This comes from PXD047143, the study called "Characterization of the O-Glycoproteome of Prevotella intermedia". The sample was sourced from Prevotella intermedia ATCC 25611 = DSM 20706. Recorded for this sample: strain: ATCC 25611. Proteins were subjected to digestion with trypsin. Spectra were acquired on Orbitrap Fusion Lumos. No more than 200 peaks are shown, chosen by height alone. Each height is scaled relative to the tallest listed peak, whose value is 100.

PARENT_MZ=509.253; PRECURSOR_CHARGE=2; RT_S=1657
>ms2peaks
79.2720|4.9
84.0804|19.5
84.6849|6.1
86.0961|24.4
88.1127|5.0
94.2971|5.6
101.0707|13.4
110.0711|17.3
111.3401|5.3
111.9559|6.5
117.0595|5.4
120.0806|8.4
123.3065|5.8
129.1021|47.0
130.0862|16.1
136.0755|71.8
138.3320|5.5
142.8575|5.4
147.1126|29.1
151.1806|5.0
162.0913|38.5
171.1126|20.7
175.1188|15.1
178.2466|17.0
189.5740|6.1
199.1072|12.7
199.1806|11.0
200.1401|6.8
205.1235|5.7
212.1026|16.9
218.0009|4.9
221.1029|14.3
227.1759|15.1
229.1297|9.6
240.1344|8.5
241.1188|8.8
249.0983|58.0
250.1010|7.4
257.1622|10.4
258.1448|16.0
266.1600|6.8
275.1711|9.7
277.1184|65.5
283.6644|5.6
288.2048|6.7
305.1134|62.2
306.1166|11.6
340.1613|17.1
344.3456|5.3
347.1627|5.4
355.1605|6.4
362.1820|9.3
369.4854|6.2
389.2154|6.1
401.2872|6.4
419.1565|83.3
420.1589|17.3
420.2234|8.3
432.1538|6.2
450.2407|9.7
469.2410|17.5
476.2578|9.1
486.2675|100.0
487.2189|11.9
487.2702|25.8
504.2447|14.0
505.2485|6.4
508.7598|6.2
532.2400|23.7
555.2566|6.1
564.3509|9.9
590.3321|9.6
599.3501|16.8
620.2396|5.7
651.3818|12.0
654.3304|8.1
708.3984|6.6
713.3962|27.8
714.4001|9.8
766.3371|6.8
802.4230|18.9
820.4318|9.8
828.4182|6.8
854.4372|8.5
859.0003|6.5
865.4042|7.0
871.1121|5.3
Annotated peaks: 147.11: y_1 +K, 275.17: y_2 +Q, 389.22: y_3 +N, 486.27: y_4 +P, 599.35: y_5 +L, 713.40: y_6 +N, 828.42: y_7 +D, 305.11: b_2 +[Delta:H(2)C(2)]-YD, 419.16: b_3 +N, 532.24: b_4 +L, 129.10: y_1-H2O, 130.09: y_1-NH3, 257.16: y_2-H2O, 258.14: y_2-NH3, 469.24: y_4-NH3, 162.09: a_1, 277.12: a_2, 504.24: a_4, 212.10: int. PN, 340.16: int. PNQ, 84.08: immonium K-NH3, 86.10: immonium L/I, 101.07: immonium Q, 136.08: immonium Y, 306.12: b_2 isotope, 420.16: b_3 isotope, 487.27: y_4 isotope, 505.25: a_4 isotope, 714.40: y_6 isotope
Peptide call: [Delta:H(2)C(2)]-YDNLPNQK
Confidence in the match: 90%
Cleavages seen: 7 of 7